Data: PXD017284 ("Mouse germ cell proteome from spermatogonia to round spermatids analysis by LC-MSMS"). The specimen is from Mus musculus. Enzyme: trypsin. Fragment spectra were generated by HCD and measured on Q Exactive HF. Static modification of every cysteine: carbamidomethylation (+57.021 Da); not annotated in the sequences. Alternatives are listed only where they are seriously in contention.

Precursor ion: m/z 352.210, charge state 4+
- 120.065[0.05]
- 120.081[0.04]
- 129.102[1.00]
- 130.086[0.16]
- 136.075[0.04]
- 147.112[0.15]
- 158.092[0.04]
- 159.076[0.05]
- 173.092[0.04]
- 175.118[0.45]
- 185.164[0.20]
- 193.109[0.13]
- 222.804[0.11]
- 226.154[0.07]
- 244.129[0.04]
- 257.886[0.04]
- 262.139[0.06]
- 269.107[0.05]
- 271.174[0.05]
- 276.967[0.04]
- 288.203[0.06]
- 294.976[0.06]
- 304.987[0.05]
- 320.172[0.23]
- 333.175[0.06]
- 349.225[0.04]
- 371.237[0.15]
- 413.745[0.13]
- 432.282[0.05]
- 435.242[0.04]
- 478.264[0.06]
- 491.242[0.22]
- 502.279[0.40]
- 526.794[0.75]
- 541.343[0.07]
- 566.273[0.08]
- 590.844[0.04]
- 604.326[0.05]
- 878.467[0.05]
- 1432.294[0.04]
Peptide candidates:
* KPKPEERPGVIR - 99%
Mods: none
Calculated monoisotopic mass: 1404.8201 Da
Explained intensity: 32%
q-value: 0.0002
Source protein: Zinc finger CCHC domain-containing protein 7 (Zcchc7, B1AX39)
Residues: 136-147
Order not fixed by the main ion series: K1-P2, P8-V10
Fragment assignments: 158.092: y1-NH3, 175.118: y1, 226.154: b2, 271.174: y5++, 288.203: y2, 349.225: y6++, 413.745: y7++, 478.264: y8++, 526.794: y9++, 541.343: y5, 590.844: y10++